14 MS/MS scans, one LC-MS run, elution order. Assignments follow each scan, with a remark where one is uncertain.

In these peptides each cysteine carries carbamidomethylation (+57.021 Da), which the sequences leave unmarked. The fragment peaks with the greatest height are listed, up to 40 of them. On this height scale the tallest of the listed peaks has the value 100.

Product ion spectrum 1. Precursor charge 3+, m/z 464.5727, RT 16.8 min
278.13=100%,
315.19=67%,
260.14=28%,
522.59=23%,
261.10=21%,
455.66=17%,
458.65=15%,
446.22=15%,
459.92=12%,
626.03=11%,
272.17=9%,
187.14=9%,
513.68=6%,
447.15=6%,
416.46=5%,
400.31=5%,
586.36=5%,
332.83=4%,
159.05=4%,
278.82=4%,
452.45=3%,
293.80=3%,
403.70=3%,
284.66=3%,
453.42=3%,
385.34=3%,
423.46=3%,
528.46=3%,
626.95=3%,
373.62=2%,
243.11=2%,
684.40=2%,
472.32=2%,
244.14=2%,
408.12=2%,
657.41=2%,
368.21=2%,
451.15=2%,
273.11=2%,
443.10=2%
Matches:
#1 HAKDPDAANSPIR, probable, 90%
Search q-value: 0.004 | Protein: Cadherin-11 (CDH11, P55287) | Species: Homo sapiens
Annotated peaks: precursor-H2O^3+ 458.65, y5 586.36, b6^2+ 332.83, y5^2+ 293.80, b8^2+ 403.70, y3 385.34, y10^2+ 528.46, y4 472.32, y6 657.41

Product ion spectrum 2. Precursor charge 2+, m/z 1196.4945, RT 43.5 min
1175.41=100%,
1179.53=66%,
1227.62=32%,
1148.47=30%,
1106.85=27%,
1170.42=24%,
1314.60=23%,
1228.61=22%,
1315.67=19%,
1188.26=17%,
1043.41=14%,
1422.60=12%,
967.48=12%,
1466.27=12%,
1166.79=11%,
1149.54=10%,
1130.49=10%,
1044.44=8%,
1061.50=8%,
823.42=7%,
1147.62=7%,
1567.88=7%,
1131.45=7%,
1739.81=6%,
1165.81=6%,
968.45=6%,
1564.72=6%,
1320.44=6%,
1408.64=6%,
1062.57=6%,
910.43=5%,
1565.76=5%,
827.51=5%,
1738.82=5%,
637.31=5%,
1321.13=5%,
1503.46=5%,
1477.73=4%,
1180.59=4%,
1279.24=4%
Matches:
#1 [+43.0058]-HGSGSGQSSSYSPYGSGSGWSSSR, outside chance, 35%
Annotated peaks: y12 1227.62, b12-NH3 1148.47, y23^2+ 1106.85, y13 1314.60, y12 iso1 1228.61, y13 iso1 1315.67, y10 967.48, b12-NH3 iso1 1149.54, y11 1130.49, b11-NH3 1061.50, y8 823.42, b12-H2O 1147.62, y11 iso1 1131.45, y10 iso1 968.45, y15 1564.72, b14-NH3 1408.64, b11-NH3 iso1 1062.57, y9 910.43, y15 iso1 1565.76, y17 1738.82, b7-NH3 637.31, y14 1477.73

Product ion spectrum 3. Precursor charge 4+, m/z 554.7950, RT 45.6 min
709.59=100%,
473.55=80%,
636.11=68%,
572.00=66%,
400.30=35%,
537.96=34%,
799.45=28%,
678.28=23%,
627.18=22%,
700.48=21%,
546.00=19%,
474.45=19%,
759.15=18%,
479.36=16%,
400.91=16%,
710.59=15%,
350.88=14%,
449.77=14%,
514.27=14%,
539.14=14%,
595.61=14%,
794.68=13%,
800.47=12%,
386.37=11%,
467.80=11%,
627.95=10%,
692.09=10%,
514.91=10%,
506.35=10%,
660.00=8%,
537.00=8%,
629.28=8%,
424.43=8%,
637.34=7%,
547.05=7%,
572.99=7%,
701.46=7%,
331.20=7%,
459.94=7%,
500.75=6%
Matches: none found

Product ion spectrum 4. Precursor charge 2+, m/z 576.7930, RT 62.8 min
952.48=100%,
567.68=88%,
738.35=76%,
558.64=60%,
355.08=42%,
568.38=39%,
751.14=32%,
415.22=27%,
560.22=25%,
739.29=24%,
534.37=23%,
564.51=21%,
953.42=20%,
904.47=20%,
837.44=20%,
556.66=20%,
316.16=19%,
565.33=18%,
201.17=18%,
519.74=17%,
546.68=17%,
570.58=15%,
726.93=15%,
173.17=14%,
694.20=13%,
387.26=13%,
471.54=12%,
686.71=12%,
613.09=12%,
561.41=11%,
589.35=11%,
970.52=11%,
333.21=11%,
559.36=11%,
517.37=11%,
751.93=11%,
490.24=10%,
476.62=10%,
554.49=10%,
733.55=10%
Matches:
#1 SLDVYELDAK, favoured, 75%
Annotated peaks: y8 952.48, precursor-H2O^2+ 567.68, y6 738.35, b4 415.22, b5-H2O 560.22, y6 iso1 739.29, y8 iso1 953.42, y7 837.44, b3 316.16, b2 201.17, a2 173.17, a4 387.26, b5-H2O iso1 561.41, y3 333.21

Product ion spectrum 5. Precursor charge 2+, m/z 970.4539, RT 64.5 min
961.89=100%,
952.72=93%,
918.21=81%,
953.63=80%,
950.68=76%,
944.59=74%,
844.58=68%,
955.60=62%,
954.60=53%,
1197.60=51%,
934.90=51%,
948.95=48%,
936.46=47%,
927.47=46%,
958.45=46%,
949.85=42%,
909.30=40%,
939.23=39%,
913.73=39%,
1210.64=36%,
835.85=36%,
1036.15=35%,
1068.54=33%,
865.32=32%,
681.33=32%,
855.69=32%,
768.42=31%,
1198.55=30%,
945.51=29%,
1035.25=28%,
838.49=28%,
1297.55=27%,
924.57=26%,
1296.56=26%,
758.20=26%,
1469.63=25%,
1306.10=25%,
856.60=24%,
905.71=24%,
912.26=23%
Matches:
#1 DSTIQVVENGESSQGRFS, probable, 90%
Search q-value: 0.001 | Protein: Uromodulin (UMOD, P07911) | Species: Homo sapiens
Annotated peaks: precursor-H2O^2+ 961.89, b17^2+ 918.21, b16^2+ or a8 844.58, y11 1197.60, y10 1068.54, y6 681.33, y7 768.42, y11 iso1 1198.55, y12 1296.56

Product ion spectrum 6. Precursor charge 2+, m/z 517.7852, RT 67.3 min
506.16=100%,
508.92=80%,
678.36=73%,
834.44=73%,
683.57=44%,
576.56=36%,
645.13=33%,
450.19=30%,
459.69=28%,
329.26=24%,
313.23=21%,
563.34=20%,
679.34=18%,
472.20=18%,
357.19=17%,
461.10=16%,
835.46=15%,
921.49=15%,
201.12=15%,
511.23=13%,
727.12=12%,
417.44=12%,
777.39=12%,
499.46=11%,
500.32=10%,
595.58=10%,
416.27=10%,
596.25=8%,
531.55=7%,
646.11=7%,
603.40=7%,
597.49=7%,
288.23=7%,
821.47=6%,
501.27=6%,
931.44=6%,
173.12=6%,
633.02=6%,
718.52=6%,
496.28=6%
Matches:
#1 LSGVDFQLR, secure, 99%
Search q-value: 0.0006 | Protein: Alpha-1B-glycoprotein (A1BG, P04217) | Species: Homo sapiens
Annotated peaks: precursor-H2O^2+ 508.92, y5 678.36, y7 834.44, a4 329.26, y4 563.34, y5 iso1 679.34, b5 472.20, b4 357.19, y7 iso1 835.46, y8 921.49, b2 201.12, y6 777.39, y3 416.27, y2 288.23, a2 173.12

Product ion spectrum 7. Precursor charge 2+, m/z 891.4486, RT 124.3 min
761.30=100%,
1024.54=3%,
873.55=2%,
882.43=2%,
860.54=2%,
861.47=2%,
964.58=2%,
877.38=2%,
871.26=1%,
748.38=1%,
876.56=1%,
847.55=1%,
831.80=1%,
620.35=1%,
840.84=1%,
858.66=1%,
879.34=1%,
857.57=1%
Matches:
#1 DNAKN[+0.9840]TLYLQMNSLR, uncertain, 45%
#2 DN[+0.9840]AKNTLYLQMNSLR, outside chance, 35%
Positional isomers that this scan does not fully resolve.
Annotated peaks under the best match: y8 1024.54, precursor-H2O^2+ 882.43

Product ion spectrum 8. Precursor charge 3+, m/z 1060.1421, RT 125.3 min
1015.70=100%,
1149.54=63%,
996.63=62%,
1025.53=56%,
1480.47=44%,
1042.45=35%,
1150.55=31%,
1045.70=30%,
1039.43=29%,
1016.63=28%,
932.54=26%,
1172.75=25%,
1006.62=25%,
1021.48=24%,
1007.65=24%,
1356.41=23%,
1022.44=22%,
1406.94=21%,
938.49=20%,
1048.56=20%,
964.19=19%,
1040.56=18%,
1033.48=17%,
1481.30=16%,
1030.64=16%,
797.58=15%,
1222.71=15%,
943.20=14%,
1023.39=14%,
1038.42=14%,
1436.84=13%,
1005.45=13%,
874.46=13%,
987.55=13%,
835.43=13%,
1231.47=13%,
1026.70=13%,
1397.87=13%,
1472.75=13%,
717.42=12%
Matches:
#1 FRCPEALFQPSFLGM[+15.9949]ESCGIHETTFNS, probable, 85%
#2 FRCPEALFQP[+15.9949]SFLGMESCGIHETTFNS, outside chance, 5%
Positional isomers that this scan does not fully resolve.
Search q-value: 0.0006
Annotated peaks under the best match: y18^2+ 1015.70, b9 1149.54, b26^3+ 1025.53, b25^2+ 1480.47, b9 iso1 1150.55, b20^2+ 1172.75, b8 1021.48, b23^2+ 1356.41, b24^2+ 1406.94, b16^2+ 964.19, b13^2+ 797.58, y9 1005.45, b7 874.46, y7 835.43

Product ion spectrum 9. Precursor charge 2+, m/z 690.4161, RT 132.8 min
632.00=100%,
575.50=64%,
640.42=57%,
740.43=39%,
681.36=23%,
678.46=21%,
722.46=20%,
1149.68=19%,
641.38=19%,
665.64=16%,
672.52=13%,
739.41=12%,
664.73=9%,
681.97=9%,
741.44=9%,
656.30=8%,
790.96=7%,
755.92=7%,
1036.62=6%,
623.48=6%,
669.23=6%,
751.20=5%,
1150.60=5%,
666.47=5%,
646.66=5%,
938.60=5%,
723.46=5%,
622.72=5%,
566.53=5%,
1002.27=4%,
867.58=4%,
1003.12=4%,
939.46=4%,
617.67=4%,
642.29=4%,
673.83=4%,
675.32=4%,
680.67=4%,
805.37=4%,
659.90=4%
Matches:
#1 LTVGAAQVPAQLLV, probable, 90%
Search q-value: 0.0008 | Protein: Monocyte differentiation antigen CD14 (CD14, P08571) | Species: Homo sapiens
Annotated peaks: y6 640.42, b8 740.43, precursor-H2O^2+ 681.36, b8-H2O or y7-NH3 722.46, b12 1149.68, b7 641.38, y7 739.41, b8 iso1 741.44, b11 1036.62, b12 iso1 1150.60, y9 938.60, y8 867.58, b7 iso1 642.29

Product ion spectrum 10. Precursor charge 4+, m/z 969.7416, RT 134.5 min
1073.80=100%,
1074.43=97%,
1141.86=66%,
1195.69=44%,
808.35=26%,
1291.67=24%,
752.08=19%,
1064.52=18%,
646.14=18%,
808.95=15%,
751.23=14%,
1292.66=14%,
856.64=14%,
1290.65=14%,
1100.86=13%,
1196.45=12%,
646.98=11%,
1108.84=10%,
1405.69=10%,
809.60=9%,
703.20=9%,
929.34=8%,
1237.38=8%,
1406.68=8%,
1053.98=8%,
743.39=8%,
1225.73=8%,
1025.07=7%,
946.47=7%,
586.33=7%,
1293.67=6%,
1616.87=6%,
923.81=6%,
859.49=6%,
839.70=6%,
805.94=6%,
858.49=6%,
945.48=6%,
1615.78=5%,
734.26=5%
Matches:
#1 YADGEVDVVVLEDPLPGGKGHDSTEEPPLFSSHKPR with an M+2 precursor, outside chance, 30%
Annotated peaks: b21^2+ 1074.43, b34-H2O^3+ 1195.69, b16^2+ or y24-H2O^3+ 856.64, b25^2+ 1290.65, y19^2+ 1053.98, y18^2+ 1025.07, b31-H2O^2+ 1616.87, y7 858.49

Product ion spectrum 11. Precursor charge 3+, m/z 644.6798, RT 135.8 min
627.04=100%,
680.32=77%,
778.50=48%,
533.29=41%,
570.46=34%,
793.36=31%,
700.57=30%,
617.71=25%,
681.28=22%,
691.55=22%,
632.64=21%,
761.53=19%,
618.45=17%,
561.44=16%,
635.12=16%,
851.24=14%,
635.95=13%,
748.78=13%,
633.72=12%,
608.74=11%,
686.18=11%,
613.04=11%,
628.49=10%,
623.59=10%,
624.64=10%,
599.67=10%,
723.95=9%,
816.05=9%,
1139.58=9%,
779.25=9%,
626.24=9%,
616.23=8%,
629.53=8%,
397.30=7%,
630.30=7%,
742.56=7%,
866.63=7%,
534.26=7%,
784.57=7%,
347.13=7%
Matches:
#1 LSDPDKVTIGLLFWDGR, probable, 90%
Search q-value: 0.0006 | Protein: Inter-alpha-trypsin inhibitor heavy chain H4 (ITIH4, Q14624) | Species: Homo sapiens
Annotated peaks: b12^2+ 627.04, y5 680.32, y4 533.29, b11^2+ 570.46, y6 793.36, b13^2+ 700.57, y5 iso1 681.28, b13-H2O^2+ 691.55, b11-H2O^2+ 561.44, b15^2+ 851.24, b11 1139.58, y6^2+ 397.30, y15^2+ 866.63, y4 iso1 534.26, b14-H2O^2+ 784.57, y3 347.13

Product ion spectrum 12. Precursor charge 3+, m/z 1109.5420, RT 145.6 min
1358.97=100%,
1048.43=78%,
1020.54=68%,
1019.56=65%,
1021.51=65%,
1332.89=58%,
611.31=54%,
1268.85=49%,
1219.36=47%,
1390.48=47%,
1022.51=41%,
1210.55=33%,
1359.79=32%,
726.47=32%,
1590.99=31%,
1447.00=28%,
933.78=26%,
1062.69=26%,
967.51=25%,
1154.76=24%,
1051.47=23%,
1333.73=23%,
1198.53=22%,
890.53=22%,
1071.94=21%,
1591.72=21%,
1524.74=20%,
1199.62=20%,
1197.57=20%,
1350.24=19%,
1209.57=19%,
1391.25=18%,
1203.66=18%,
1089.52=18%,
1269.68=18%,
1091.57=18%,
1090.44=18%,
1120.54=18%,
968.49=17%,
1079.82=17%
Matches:
#1 LASYLDKVQ[+0.9840]ALEEANNDLENKIQDWYDK, uncertain, 50%
#2 LASYLDKVQALEEANN[+0.9840]DLENKIQDWYDK, outside chance, 15%
#3 LASYLDKVQALEEANNDLEN[+0.9840]KIQDWYDK, outside chance, 15%
#4 LASYLDKVQALEEAN[+0.9840]NDLENKIQDWYDK, outside chance, 10%
Positional isomers that this scan does not fully resolve.
Protein: Keratin, type I cytoskeletal 9 (KRT9, P35527) | Species: Homo sapiens
Annotated peaks under the best match: b24^2+ 1358.97, y26^3+ 1048.43, b9 1019.56, y22^2+ 1332.89, y4 611.31, y21^2+ 1268.85, y20^2+ 1219.36, y23^2+ 1390.48, y5 or y11^2+ 726.47, b27^2+ 1590.99, y24^2+ 1447.00, y15^2+ 933.78, y17^2+ 1062.69, y7 967.51, y19^2+ 1154.76, b8 890.53, y27^3+ 1071.94, y9 1209.57, b11 1203.66, y7 iso1 968.49

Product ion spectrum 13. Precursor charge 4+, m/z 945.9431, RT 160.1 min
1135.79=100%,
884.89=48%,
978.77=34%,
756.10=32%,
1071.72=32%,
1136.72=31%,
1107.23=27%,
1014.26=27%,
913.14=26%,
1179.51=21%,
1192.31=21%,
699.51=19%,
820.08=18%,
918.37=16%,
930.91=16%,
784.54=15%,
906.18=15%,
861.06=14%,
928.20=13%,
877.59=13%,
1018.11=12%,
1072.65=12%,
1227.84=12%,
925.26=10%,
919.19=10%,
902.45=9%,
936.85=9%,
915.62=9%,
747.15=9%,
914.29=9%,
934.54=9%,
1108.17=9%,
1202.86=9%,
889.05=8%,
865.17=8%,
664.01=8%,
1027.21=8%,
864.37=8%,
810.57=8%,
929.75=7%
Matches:
#1 MGHLTCFAGGM[+15.9949]FALGADAAPEGMAQHYLELGAEIAR with an M+1 precursor, uncertain, 50%
#2 M[+15.9949]GHLTCFAGGMFALGADAAPEGMAQHYLELGAEIAR with an M+1 precursor, uncertain, 40%
Positional isomers that this scan does not fully resolve.
Protein: Mannosyl-oligosaccharide 1,2-alpha-mannosidase IA (MAN1A1, P33908) | Species: Homo sapiens
Annotated peaks under the best match: y22^2+ 1135.79, y18^2+ or y29^3+ 978.77, b14^2+ 756.10, y20^2+ 1071.72, y21^2+ 1107.23, y19^2+ 1014.26, b18^2+ 913.14, b11 1179.51, y23^2+ 1192.31, b13^2+ 699.51, b16^2+ 820.08, b8 918.37, b15^2+ 784.54, b17^2+ 877.59, y24^2+ 1227.84, b8 iso1 919.19, b12^2+ 664.01, y27-H2O^3+ 929.75

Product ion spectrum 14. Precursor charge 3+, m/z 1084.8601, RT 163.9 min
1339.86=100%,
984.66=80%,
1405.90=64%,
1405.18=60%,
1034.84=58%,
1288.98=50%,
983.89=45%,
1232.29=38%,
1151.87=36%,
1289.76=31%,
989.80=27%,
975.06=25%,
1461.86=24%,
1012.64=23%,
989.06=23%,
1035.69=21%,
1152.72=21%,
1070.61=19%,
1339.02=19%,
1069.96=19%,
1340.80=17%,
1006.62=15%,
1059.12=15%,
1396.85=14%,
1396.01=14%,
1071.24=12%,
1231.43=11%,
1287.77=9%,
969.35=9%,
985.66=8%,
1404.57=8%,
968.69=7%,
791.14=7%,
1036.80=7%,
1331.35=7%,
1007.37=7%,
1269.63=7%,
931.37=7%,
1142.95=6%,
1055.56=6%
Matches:
#1 FALLMTNCYATPSSN[+0.9840]ATDPLKYFIIQ[+0.9840]DR, favoured, 65%
Annotated peaks: y18^2+ 1034.84, y22^2+ 1288.98, y17^2+ 983.89, y20^2+ 1151.87, y23^2+ 1339.02, y19^2+ 1069.96, b22^2+ or y21^2+ 1231.43, y24^2+ 1404.57, b11-NH3 1269.63

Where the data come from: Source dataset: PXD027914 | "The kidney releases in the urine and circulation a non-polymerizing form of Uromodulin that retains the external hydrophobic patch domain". Source organism: Homo sapiens. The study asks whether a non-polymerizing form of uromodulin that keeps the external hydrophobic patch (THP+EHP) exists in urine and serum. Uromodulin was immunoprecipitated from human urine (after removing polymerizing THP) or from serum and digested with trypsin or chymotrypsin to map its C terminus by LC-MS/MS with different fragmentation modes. Sample conditions: method: Orbitrap Fusion Lumos, trypsin digest, CID. The digesting enzyme was trypsin. Precursor fragmentation: CID. Fragment tolerance: 0.5 m/z.